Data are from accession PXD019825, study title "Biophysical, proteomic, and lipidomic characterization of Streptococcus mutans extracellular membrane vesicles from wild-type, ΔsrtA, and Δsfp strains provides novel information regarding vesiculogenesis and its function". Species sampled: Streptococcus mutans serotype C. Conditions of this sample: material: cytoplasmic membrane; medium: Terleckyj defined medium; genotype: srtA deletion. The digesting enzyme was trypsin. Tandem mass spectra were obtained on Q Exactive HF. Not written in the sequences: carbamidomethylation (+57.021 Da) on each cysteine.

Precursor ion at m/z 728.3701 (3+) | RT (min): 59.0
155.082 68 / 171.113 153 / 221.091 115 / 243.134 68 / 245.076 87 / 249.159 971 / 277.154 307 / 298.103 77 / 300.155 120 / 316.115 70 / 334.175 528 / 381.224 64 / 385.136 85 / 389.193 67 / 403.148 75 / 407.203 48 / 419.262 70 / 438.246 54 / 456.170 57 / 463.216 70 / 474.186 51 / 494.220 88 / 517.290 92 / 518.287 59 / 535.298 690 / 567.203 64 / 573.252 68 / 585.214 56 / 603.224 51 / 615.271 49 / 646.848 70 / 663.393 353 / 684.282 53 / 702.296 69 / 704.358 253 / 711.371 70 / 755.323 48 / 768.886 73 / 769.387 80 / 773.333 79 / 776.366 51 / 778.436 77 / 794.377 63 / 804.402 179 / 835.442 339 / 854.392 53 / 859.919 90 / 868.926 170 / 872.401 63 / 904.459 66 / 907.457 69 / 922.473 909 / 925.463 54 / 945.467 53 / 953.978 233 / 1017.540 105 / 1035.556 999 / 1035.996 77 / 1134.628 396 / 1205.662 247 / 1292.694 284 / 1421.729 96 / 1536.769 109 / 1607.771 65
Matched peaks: int PG (155.08) | int GL (171.11) | int YG (221.09) | int LE (243.13) | int DE (245.08) | a2 (249.16) | b2 (277.15) | int EAD-18 (298.10) | int GLE (300.16) | int EAD (316.12) | b3 (334.18) | y3 (381.22) | int PGPH (389.19) | int ADES (403.15) | y4 (438.25) | int YGLE (463.22) | y10^2 (518.29) | y5 (535.30) | y13^2 (646.85) | y6 (663.39) | y14^2 (711.37) | y15^2 (768.89) | y15^2 isotope (769.39) | y16^2 (804.40) | y8 (835.44) | y17-18^2 (859.92) | y17^2 (868.93) | y9-18 (904.46) | y9 (922.47) | y18^2 (925.46) | y19-17^2 (945.47) | y19^2 (953.98) | y10-18 (1017.54) | y10 (1035.56) | y11 (1134.63) | y12 (1205.66) | y13 (1292.69) | y14 (1421.73) | y15 (1536.77)
Likeliest peptide: IYGLEADESAVLSGDKPGPHK
Confidence: 99%
Molecular formula: C96H151N25O33
Precursor error: -1.0 ppm
Matched intensity: 83%
Cleavages seen: 16 of 20
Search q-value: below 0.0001
Protein: Cysteine synthase (cysK, A0AAX1JZP6)
Taxon: Streptococcus mutans
Observed mass: 2182.088 Da
Residues the ladder does not order: I1-Y2, G14-D15, P19-K21